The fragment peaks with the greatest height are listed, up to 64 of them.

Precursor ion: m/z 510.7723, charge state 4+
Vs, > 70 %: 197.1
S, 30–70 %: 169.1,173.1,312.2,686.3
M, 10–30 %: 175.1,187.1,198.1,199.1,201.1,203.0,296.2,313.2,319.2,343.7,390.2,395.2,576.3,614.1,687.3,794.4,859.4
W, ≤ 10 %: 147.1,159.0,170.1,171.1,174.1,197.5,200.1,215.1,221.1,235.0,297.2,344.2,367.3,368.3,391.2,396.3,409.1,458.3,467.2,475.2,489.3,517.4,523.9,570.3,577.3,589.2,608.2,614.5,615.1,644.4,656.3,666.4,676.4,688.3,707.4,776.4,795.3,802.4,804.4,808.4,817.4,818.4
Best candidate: SLYNLRGNKSISMSVAGSR
Confidence: confident
Modifications: none
Precursor error: +0.9 ppm
Bonds covered: 11 of 18
Precursor neutral mass: 2039.060 Da
Stretches of unproven order: S1-L2, Y3-L5, R6-G7, N8-K9, S10-I11, G17-S18
Peak assignments:
ion	m/z
a2	173.1
y1	175.1
b2	201.1
b5^2	296.2
y3	319.2
y4	390.2
y4 isotope	391.2
y5	489.3
b9^2	523.9
y6	576.3
y6 isotope	577.3
y17^3	614.1
y7	707.4
y8	794.4
y8 isotope	795.3
b7	804.4

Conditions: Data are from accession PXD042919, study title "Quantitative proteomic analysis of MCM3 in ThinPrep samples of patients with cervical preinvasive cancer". Biological source: Homo sapiens. Conditions of this sample: material: cervical cytology cells (ThinPrep liquid-based sample); method: Orbitrap Fusion, DDA. Proteins were subjected to digestion with trypsin. Fragment masses are of low resolution, good to about 0.5 m/z.